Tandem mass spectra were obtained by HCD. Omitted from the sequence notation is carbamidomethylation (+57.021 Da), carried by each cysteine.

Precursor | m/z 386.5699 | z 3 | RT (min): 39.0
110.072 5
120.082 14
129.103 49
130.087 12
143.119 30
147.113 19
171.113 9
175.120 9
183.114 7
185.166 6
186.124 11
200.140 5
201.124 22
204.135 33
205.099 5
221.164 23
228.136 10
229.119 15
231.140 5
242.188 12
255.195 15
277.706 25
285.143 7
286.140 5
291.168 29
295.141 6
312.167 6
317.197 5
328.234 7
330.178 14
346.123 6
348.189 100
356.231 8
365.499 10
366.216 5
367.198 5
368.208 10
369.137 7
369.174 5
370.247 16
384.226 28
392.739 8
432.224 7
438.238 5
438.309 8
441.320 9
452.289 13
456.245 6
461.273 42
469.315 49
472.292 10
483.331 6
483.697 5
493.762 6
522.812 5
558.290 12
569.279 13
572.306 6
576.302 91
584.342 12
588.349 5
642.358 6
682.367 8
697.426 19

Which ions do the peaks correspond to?
147.11 [y1 +K] | 204.14 [y2 +G] | 291.17 [y3 +S] | 348.19 [y4 +G] | 461.27 [y5 +L] | 231.14 [y5²⁺] | 576.30 [y6 +D] | 522.81 [y10²⁺] | 242.19 [b2 +IK] | 370.25 [b3 +Q] | 469.32 [b4 +V] | 697.43 [b6 +ID] | 129.10 [y1-H2O] | 130.09 [y1-NH3] | 186.12 [y2-H2O] | 330.18 [y4-H2O] | 558.29 [y6-H2O] | 452.29 [b4-NH3] | 441.32 [a4] | 143.12 [LG-CO internal] | 171.11 [LG internal] | 200.14 [QV-CO internal] | 201.12 [ID-CO internal] | 228.14 [QV internal] | 229.12 [ID internal] | 286.14 [DLG internal] | 356.23 [KQV internal] | 456.25 [QVID internal]

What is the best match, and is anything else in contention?
IKQVIDLGSGK, 0.99

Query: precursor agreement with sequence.
m/z calculated: 386.5678. Resulting error: +5.4 ppm.